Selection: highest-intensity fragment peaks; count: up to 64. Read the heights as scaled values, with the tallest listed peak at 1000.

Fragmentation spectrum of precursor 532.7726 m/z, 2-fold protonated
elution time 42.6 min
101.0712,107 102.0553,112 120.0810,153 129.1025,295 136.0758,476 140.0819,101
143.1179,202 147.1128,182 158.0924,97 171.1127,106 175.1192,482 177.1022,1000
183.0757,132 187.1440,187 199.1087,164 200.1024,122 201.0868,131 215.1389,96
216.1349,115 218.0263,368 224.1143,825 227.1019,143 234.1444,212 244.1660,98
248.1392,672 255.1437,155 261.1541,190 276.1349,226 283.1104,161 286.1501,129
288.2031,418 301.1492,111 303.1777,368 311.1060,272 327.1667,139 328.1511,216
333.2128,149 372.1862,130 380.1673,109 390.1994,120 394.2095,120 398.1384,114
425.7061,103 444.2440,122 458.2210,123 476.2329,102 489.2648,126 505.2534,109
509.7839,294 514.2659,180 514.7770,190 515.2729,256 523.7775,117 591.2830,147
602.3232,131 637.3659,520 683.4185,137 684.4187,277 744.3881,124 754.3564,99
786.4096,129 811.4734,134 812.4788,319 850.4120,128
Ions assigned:
ion	m/z
imm Q	101.0712
y1-NH3	158.0924
y1	175.1192
a2	187.1440
b2	215.1389
y6^2	425.7061
y7^2	476.2329
p-H2O^2	523.7775
b5	591.2830
y4	602.3232
y6-CH4SO	786.4096
y6	850.4120
Best candidate: ITTM[Oxidation]QLE[Carbamidomethyl]R
Conf.: doubtful

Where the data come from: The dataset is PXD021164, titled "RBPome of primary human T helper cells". The sample analysed here came from Homo sapiens. Enzymatic digestion was performed using trypsin. Note that the data were acquired on Q Exactive HF with HCD fragmentation.